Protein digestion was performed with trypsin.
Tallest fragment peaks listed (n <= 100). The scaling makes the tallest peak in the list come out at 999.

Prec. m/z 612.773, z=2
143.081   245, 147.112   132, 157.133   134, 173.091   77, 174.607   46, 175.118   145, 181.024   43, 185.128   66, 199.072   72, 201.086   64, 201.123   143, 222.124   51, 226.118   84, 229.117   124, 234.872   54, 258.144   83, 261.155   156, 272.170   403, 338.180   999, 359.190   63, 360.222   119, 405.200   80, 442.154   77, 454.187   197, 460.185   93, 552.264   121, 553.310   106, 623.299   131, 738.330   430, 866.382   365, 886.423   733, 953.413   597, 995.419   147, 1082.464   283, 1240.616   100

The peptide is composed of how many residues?
Number of residues: 11.

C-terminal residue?
Lysine, symbol K.

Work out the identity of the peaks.
m/z 147.112: y1 +K
m/z 405.200: y3 +EE
m/z 552.264: y4 +F
m/z 623.299: y5 +A
m/z 738.330: y6 +D
m/z 866.382: y7 +Q
m/z 953.413: y8 +S
m/z 1082.464: y9 +E
m/z 143.081: b2 +AA
m/z 258.144: y2-H2O

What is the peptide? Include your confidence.
AAESQDAFEEK - confident

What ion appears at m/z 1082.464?
It is y9 at m/z 1082.464: the last 9 residues (ESQDAFEEK), charge 1+.